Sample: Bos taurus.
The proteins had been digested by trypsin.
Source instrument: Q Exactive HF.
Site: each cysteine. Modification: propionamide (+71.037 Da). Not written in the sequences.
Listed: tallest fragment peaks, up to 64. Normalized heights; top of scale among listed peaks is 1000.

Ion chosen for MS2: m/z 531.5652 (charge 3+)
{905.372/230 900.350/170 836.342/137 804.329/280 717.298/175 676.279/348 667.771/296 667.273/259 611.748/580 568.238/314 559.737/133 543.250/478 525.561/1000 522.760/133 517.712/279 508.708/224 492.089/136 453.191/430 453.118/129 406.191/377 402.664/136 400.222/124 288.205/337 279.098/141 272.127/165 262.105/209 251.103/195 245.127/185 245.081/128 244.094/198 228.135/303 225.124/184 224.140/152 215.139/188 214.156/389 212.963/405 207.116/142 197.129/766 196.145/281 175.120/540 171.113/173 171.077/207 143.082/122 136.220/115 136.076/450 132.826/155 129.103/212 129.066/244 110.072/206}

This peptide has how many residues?
A total of 13 residues.

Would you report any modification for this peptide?
None.

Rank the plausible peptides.
1) QIESTETSCHGCR, 99%

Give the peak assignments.
immonium H (110.072) | y1 (175.120) | a2 (214.156) | b2-18 (224.140) | b2-17 (225.124) | y4^2+ (272.127) | y6^2+ (402.664) | y3 (406.191) | y7^2+ (453.191) | y8-18^2+ (508.708) | y8^2+ (517.712) | p-18^3+ (525.561) | y4 (543.250) | y9^2+ (568.238) | y10^2+ (611.748) | y11-18^2+ (667.273) | y11-17^2+ (667.771) | y11^2+ (676.279) | y5 (717.298) | y6 (804.329) | y7 (905.372)

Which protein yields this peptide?
E3 ubiquitin-protein ligase RNF114 (RNF114, Q4U5R4), residues 85 to 97.